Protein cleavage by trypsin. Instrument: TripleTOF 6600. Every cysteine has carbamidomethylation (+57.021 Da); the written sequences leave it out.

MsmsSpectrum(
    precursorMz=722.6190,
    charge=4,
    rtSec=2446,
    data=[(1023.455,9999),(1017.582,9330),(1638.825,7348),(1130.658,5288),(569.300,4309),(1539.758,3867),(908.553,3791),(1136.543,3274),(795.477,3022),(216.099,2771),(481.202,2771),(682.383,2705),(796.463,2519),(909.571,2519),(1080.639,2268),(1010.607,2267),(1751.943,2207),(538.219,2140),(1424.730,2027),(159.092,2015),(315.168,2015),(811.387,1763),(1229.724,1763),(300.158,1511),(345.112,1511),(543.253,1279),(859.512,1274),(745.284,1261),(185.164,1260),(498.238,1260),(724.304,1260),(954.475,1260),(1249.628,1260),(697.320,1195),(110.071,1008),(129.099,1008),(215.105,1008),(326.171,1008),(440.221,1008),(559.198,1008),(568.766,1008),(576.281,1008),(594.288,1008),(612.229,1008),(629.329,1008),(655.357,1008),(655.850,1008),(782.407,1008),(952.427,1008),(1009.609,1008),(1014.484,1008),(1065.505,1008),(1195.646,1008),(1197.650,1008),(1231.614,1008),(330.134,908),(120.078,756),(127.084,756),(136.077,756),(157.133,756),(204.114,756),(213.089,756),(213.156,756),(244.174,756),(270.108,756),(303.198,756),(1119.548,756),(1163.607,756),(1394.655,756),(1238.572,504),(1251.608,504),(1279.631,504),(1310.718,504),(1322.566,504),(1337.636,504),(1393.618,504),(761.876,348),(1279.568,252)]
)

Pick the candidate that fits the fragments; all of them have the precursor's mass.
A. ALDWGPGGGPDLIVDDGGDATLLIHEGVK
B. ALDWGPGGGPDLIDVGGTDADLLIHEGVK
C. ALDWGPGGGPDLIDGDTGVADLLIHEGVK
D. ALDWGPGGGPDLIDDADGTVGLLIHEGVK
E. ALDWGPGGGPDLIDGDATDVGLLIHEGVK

A
Matched b and y ion counts: 21 for A, 18 for B, 15 for C, 15 for D and 15 for E.

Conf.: very strong
Peaks accounted for:
- 1023.46: b(11)
- 1638.83: y(16)
- 569.30: y(5)
- 1539.76: y(15)
- 908.55: y(8)
- 1136.54: b(12)
- 795.48: y(7)
- 481.20: internal PGGGPD
- 682.38: y(6)
- 1080.64: y(10)
- 1751.94: y(17)
- 1424.73: y(14)
- 159.09: W immonium
- 811.39: b(9)
- 300.16: b(3)
- 543.25: b(5)
- 1249.63: b(13)
- 697.32: b(7)
- 110.07: H immonium
- 326.17: internal PDL
- 655.36: y(13)(2+)
- 782.41: y(24)(3+)
- 1009.61: y(9)
- 1195.65: y(11)
- 1231.61: b(13)-H2O
- 157.13: a(2)
- 270.11: internal GPD
- 303.20: y(3)
- 761.88: y(15)-NH3(2+)